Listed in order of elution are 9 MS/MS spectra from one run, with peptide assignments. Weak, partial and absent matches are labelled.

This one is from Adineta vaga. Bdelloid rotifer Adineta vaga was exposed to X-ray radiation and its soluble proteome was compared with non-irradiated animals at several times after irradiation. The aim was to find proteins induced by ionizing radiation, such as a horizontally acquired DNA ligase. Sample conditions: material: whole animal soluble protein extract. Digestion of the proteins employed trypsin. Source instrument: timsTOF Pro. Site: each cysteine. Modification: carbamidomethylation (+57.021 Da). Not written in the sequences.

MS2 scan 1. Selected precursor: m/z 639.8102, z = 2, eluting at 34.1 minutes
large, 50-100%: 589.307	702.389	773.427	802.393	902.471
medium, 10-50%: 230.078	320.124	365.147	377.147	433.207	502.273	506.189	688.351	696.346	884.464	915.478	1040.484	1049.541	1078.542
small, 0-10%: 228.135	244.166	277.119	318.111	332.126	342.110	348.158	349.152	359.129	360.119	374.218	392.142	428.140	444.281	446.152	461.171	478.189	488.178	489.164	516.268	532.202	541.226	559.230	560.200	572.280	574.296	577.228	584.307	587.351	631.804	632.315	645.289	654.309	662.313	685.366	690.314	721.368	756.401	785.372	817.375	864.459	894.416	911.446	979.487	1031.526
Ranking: {"NDFEALSQAQR": "99%"}
Ion assignments:
ion	m/z
b2	230.078
internal-FE	277.119
internal-FEA	348.158
a3	349.152
b3-NH3	360.119
y3	374.218
b3	377.147
b4-H2O	488.178
b4-NH3	489.164
y4	502.273
b4	506.189
y9-H2O^2+	516.268
b5-NH3	560.200
y5-NH3	572.280
b5	577.228
y5	589.307
a6	662.313
y6-NH3	685.366
b6	690.314
y6	702.389
y7-NH3	756.401
y7	773.427
y8-H2O	884.464
y8	902.471
y9-H2O	1031.526
y9	1049.541

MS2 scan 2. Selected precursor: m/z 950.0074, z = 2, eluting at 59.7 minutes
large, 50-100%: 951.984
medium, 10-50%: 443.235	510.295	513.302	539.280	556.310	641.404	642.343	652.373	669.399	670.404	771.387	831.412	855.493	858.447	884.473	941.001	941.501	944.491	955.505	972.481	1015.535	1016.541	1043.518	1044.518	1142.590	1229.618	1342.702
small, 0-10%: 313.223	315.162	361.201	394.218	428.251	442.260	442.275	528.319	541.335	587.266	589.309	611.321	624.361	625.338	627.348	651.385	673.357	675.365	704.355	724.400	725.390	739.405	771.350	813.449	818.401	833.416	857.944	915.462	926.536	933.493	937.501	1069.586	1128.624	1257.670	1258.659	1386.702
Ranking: {"ALKEAEEIALQNEVWR": "99%"}
Ion assignments:
ion	m/z
b3	313.223
y2	361.201
b4	442.260
y3-NH3	443.235
b5	513.302
y4	589.309
b6	642.343
b7	771.387
y6	831.412
y14^2+	857.944
y14^2+ iso1	858.447
b8	884.473
b9-H2O	937.501
parent-H2O^2+	941.001
parent-NH3^2+	941.501
y7	944.491
b9	955.505
y8	1015.535
y8 iso1	1016.541
y9	1128.624
y10	1257.670
y11	1386.702

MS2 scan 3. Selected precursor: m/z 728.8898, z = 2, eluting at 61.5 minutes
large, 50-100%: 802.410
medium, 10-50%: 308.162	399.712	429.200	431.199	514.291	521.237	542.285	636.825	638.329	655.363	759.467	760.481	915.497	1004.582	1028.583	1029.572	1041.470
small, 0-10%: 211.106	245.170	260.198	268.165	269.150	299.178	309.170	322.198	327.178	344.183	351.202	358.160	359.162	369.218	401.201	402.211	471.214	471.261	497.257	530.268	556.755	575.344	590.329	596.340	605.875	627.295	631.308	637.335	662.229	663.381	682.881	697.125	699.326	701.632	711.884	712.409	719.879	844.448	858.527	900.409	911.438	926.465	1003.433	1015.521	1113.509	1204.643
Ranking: {"ALDELIPDWKEK": "90%"}
Ion assignments:
ion	m/z
internal-LDE	358.160
b4	429.200
a5	514.291
b5	542.285
y4	590.329
y10^2+	636.825
b6	655.363
parent-H2O^2+	719.879
y6	802.410
y7	915.497
y8	1028.583

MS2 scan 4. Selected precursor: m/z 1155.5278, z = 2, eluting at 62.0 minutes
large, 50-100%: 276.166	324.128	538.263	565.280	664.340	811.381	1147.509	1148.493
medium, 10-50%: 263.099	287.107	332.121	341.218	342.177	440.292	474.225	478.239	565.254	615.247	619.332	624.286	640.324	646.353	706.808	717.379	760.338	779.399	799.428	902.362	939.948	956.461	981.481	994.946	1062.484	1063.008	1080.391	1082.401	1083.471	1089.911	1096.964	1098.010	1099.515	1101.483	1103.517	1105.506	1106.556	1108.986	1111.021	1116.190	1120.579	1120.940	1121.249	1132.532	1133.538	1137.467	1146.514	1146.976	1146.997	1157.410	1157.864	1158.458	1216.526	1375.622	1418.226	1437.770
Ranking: {"DAHQLVGGCYNGQVCIFDTR": "90%"}
Ion assignments:
ion	m/z
y2	276.166
b3	324.128
internal-QLV	341.218
y4	538.263
b5	565.280
b6	664.340
y6	811.381
y18^2+	1062.484
b10-H2O	1083.471
y19^2+	1098.010
b10	1101.483
parent-H2O^2+	1146.514
parent-NH3^2+	1146.997

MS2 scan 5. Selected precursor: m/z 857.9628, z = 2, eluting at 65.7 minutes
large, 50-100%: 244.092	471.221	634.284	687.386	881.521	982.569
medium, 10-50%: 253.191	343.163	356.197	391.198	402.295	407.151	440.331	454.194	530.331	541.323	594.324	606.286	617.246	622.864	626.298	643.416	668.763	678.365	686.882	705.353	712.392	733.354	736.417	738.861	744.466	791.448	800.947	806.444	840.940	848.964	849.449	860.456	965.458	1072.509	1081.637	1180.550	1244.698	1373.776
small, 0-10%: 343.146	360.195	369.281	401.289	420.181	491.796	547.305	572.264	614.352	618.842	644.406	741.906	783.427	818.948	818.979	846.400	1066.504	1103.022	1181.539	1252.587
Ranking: {"DQVQYVTHTIELIR": "99%"}
Ion assignments:
ion	m/z
b2	244.092
b3	343.163
internal-QVQ	356.197
internal-VQY	391.198
y3	401.289
b4-NH3	454.194
b4	471.221
y8^2+	491.796
y4	530.331
y9^2+	541.323
a5	606.286
b5	634.284
y5	643.416
y11-NH3^2+	678.365
y11^2+	686.882
y11^2+ iso1	687.386
b12-H2O^2+	705.353
b6	733.354
y12^2+	736.417
y6	744.466
y13-H2O^2+	791.448
parent-H2O^2+	848.964
parent-NH3^2+	849.449
y7	881.521
y8	982.569
b9	1072.509
y9	1081.637
y10	1244.698

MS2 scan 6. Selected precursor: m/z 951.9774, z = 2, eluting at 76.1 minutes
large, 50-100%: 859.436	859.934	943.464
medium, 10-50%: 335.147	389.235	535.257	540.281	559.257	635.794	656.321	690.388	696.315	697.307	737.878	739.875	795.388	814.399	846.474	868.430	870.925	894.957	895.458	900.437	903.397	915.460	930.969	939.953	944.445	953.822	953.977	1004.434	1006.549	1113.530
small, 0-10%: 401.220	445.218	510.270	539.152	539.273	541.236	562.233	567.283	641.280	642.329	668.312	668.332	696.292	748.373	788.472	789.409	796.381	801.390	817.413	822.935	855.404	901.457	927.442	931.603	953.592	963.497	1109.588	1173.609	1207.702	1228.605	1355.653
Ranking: {"NAPFHEVFDGVGLMIEK": "99%"}
Ion assignments:
ion	m/z
y3	389.235
internal-VGLM	401.220
b12^2+	635.794
a6	668.312
y6	690.388
b6	696.315
b7	795.388
b15^2+	814.399
y8	846.474
y15^2+	859.436
y15^2+ iso1	859.934
y16^2+	894.957
y16^2+ iso1	895.458
parent-NH3^2+	943.464

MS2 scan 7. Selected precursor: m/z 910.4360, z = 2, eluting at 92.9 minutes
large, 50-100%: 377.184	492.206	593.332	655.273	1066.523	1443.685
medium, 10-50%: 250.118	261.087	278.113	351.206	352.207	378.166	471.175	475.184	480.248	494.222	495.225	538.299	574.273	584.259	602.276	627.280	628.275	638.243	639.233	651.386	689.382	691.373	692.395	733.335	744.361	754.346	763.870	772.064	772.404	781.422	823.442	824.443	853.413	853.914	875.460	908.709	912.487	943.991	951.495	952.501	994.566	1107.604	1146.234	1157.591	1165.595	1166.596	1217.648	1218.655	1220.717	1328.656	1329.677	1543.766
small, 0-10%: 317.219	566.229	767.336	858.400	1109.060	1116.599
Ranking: {"NYVDYVDQMVLEGFK": "99%"}
Ion assignments:
ion	m/z
a2	250.118
b2-NH3	261.087
b2	278.113
y3	351.206
b3	377.184
internal-YVD	378.166
b4-NH3	475.184
y4	480.248
b4	492.206
y5	593.332
a5	627.280
b5-NH3	638.243
b5	655.273
y6	692.395
b6	754.346
y7	823.442
y14^2+	853.413
y14^2+ iso1	853.914
y8	951.495
y8 iso1	952.501
y9	1066.523
y10	1165.595
y10 iso1	1166.596
y11	1328.656
y12	1443.685
Further peaks fit a co-eluting peptide: ETEEITQIWWWGLK (2+), giving y3 317.219, y5 689.382, y6 875.460, y8 1116.599, y9 1217.648

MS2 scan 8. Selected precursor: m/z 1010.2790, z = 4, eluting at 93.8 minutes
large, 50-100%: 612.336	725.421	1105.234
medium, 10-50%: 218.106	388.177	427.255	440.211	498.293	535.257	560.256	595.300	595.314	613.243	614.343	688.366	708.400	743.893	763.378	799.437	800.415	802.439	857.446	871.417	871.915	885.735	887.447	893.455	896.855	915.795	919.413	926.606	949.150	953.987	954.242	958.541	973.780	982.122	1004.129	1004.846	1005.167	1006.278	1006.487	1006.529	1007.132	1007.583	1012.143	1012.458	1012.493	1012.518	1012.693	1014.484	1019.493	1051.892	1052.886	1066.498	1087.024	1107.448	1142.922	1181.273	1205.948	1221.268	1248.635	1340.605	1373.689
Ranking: {"LIAEANICPLVVPFYHLGMDSVLPNVEPYKPQTGQK": "60%"}
Ion assignments:
ion	m/z
b4	427.255
b5	498.293
b6-NH3	595.314
b6	612.336
b7-NH3	708.400
b7	725.421
y24^3+	915.795
y28^3+	1051.892
y29^3+	1105.234
y30^3+	1142.922

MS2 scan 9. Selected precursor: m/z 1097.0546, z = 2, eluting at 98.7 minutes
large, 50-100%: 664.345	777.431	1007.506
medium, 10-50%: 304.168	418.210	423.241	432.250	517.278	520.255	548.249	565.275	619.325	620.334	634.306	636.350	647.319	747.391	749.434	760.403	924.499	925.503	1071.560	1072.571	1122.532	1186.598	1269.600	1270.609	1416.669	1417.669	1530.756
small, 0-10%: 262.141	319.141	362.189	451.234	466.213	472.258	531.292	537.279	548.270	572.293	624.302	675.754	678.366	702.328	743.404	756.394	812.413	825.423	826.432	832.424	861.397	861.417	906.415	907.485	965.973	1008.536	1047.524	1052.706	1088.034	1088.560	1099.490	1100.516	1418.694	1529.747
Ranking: {"VFGFNVIFFDPYLSDGIDK": "99%"}
Ion assignments:
ion	m/z
y2	262.141
b3	304.168
internal-GFN	319.141
internal-GFNV	418.210
a4	423.241
y4	432.250
b4	451.234
a5	537.279
b5-NH3	548.249
b5	565.275
y6	634.306
a6	636.350
b6-NH3	647.319
b6	664.345
y7	747.391
a7	749.434
b7-NH3	760.403
b7	777.431
b8-NH3	907.485
b8	924.499
b8 iso1	925.503
y9	1007.506
y18^2+	1047.524
b9	1071.560
b9 iso1	1072.571
parent-H2O^2+	1088.034
y10	1122.532
b10	1186.598
y11	1269.600
y11 iso1	1270.609
y12	1416.669
y12 iso1	1417.669
y13	1529.747